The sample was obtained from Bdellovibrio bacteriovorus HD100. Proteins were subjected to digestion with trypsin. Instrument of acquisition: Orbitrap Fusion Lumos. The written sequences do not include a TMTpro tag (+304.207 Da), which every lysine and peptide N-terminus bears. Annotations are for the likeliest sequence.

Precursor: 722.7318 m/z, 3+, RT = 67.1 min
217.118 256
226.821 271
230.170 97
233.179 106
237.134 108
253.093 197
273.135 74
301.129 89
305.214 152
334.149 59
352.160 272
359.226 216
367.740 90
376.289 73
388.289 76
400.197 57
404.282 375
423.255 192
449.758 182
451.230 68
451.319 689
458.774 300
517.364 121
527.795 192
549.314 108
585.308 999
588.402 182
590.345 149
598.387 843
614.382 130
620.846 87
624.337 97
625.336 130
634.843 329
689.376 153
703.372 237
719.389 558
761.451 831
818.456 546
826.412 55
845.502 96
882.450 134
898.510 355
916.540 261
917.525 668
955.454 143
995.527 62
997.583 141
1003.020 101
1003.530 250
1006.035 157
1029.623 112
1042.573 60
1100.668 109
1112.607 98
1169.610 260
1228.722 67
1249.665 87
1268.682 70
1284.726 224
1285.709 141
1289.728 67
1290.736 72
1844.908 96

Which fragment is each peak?
| m/z | ion |
|---|---|
| 451.319 | y1 |
| 598.387 | y2 |
| 761.451 | y3 |
| 898.510 | y4 |
| 449.758 | y4(2+) |
| 997.583 | y5 |
| 1112.607 | y6 |
| 1249.665 | y7 |
| 625.336 | y7(2+) |
| 404.282 | b1 |
| 590.345 | b3 |
| 719.389 | b4 |
| 818.456 | b5 |
| 917.525 | b6 |
| 527.795 | b7(2+) |
| 1169.610 | b8 |
| 585.308 | b8(2+) |
| 1268.682 | b9 |
| 634.843 | b9(2+) |
| 703.372 | b10(2+) |
| 376.289 | a1 |
| 237.134 | internal VH |
| 253.093 | internal HD |
| 273.135 | internal HY-CO |
| 301.129 | internal HY |
| 352.160 | internal VHD |
| 400.197 | internal VHY |
| 451.230 | internal VVHD |
| 305.214 | cleaved tag |

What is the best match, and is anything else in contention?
{"VGEEVVHDVHYFK": "secure, 99%"}

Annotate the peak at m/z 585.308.
Assignment for m/z 585.308: b8(2+), i.e. the first 8 residues (VGEEVVHD), charge 2+.

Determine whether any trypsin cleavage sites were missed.
None.

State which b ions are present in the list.
b1, b3, b4, b5, b6, b7, b8, b9 and b10.

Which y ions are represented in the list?
y1, y2, y3, y4, y5, y6 and y7.